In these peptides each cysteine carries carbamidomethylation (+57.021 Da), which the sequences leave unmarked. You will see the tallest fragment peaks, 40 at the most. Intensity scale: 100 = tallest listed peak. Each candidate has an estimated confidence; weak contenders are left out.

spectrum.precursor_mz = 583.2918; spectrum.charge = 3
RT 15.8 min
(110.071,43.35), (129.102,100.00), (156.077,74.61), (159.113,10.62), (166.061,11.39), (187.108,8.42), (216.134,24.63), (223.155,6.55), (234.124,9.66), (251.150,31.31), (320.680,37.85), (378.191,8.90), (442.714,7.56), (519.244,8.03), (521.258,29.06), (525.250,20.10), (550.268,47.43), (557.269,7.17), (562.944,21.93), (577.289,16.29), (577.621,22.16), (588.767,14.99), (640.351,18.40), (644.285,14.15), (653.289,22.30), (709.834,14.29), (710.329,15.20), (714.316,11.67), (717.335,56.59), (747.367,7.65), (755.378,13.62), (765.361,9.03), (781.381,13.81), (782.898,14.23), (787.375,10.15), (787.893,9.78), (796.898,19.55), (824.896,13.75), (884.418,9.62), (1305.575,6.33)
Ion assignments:
| m/z | ion |
|---|---|
| 156.077 | y1 +H |
| 640.351 | y6 |
| 320.680 | y6++ |
| 755.378 | y7 +D |
| 378.191 | y7++ |
| 884.418 | y8 +E |
| 442.714 | y8++ |
| 588.767 | y10++ +YE |
| 1305.575 | y11 +E |
| 653.289 | y11++ |
| 717.335 | y12++ +K |
| 781.381 | y13++ +K |
| 521.258 | y13+++ |
| 824.896 | y14++ +S |
| 550.268 | y14+++ |
| 187.108 | b2 +VS |
| 796.898 | b14++ |
| 251.150 | y2-H2O |
| 644.285 | y11-H2O++ |
| 787.893 | b14-H2O++ |
| 159.113 | a2 |
| 577.289 | p-H2O+++ |
| 577.621 | p-NH3+++ |
| 216.134 | SK internal |
| 110.071 | Imm-H |
Proposed sequence: VSKKEYEEDGSRAIH
Estimated probability: 0.80
Not ruled out: VSKKEYEEDGARSIH 0.10
Measured neutral mass: 1746.854 Da

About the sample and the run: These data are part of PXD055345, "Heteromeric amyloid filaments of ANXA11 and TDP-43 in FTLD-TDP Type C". The sample was sourced from Homo sapiens. Sample details: material: prefrontal cortex, sarkosyl-insoluble filament extract; clinical group: FTLD-TDP type C; extract: sarkosyl-insoluble, chymotrypsin digest; fraction: 1. Proteolysis was carried out with chymotrypsin. Instrument and fragmentation method: Q Exactive Plus, HCD.